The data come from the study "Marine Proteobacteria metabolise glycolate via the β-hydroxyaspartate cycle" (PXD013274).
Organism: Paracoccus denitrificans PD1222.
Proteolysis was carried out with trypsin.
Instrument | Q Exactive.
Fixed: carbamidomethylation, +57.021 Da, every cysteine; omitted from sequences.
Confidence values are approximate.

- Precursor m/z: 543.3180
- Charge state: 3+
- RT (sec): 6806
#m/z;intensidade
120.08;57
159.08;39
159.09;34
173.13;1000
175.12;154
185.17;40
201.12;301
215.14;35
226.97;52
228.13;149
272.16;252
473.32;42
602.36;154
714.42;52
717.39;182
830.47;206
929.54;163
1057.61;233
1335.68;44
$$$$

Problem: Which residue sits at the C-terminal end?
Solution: R (arginine).

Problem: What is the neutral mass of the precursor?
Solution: Applying (m/z − 1.00728) × 3 yields 1626.932 Da.

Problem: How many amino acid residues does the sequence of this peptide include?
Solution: A total of 15 residues.

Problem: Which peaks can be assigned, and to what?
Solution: 159.08 is TG internal; 173.13 is a(2); 175.12 is y(1); 201.12 is b(2); 215.14 is LT internal; 228.13 is VQ internal; 272.16 is LTG internal; 473.32 is y(4); 602.36 is y(5); 714.42 is y(13)(2+); 717.39 is y(6); 830.47 is y(7); 929.54 is y(8); 1057.61 is y(9)

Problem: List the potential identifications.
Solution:
1. SLTGLVQVIDELGKR: 99%

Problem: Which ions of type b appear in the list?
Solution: b2.

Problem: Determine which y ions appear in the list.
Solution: y1, y4, y5, y6, y7, y8, y9 and y13.

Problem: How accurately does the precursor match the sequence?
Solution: We calculate m/z 543.3174, so the error is +1.0 ppm.